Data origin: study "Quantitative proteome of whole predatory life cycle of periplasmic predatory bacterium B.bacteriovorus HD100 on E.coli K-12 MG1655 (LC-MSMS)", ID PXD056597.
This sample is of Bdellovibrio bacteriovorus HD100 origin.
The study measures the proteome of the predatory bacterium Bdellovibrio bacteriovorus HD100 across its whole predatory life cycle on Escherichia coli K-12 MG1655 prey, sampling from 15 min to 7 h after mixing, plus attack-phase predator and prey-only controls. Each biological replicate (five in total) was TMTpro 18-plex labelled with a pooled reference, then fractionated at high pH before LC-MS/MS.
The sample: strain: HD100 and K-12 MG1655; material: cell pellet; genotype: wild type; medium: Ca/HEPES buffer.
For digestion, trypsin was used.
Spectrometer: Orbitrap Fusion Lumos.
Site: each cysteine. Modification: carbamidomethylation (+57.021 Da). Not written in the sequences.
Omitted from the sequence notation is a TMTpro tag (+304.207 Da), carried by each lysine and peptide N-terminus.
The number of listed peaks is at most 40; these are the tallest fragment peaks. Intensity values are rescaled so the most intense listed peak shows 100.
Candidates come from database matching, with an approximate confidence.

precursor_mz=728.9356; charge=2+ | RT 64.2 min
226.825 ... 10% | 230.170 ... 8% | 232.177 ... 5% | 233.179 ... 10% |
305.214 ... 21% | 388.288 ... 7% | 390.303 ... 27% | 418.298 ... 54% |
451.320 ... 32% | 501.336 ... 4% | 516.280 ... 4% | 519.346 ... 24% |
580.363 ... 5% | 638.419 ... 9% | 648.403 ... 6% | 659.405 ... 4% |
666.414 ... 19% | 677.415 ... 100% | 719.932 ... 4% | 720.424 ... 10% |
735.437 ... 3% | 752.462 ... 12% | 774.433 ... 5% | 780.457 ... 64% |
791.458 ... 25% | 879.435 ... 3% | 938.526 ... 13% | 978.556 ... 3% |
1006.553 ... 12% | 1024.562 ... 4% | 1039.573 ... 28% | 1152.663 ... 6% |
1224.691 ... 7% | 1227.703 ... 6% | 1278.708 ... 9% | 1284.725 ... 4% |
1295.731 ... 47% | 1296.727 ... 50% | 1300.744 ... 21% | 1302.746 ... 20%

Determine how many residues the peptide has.
The peptide has 7 residues.

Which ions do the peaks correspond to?
305.214 cleaved tag, 390.303 a1+, 418.298 b1+, 451.320 y1+, 501.336 b2-H2O+, 519.346 b2+, 580.363 y2+, 638.419 a3+, 648.403 b3-H2O+, 659.405 y3-H2O+, 666.414 b3+, 677.415 y3+, 719.932 parent-H2O++, 720.424 parent-NH3++, 752.462 a4+, 774.433 y4-NH3+, 780.457 b4+, 791.458 y4+, 938.526 y5+, 978.556 a6+, 1006.553 b6+, 1039.573 y6+

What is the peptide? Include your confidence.
ITFNPEK
Probability: 99%
Not ruled out: none close

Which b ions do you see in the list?
b1, b2, b3, b4 and b6.

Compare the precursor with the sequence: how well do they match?
From the calculated m/z, 728.9364, an error of -1.1 ppm follows.

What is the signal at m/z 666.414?
Peak m/z 666.414 -> b3+: the first 3 residues (ITF), charge 1+.

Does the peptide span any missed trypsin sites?
Zero.